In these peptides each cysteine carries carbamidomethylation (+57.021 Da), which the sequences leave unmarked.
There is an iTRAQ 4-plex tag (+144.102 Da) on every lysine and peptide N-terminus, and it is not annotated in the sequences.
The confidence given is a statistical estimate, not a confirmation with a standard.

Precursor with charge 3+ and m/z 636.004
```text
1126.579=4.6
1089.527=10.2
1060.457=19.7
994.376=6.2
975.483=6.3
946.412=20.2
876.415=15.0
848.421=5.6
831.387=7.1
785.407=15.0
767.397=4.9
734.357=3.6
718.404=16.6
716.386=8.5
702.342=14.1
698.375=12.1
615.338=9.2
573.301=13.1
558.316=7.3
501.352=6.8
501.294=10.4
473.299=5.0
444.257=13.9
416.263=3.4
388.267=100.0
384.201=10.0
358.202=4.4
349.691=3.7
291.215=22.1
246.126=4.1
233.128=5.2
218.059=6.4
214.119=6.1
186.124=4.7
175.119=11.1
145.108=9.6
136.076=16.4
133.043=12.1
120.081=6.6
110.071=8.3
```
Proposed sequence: WGLGGTCVNVGCIPK (confidence 0.99)
Chemical formula: C78[13C]6H136N22[15N]2O22S2 | Matched intensity: 58% | Cleavages seen: 11 of 14 | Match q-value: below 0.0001 | Observed mass: 1904.990 Da
Peak annotations: 291.215 (y1+); 388.267 (y2+); 501.352 (y3+); 718.404 (y5+); 501.294 (b3+); 558.316 (b4+); 615.338 (b5+); 716.386 (b6+); 876.415 (b7+); 975.483 (b8+); 1089.527 (b9+); 186.124 (y2-NH3++); 698.375 (b6-H2O+); 473.299 (a3+); 848.421 (a7+); 214.119 (internal-VN); 218.059 (internal-GC); 133.043 (immonium C(cam)); 145.108 (whole tag)

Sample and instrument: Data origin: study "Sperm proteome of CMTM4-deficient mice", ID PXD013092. Sample source (organism): Mus musculus. Recorded for this sample: material: sperm; itraq mix: Cmtm4 knockout and wild type. Peptides were generated by digestion with trypsin. Measurements were performed with Q Exactive as the instrument.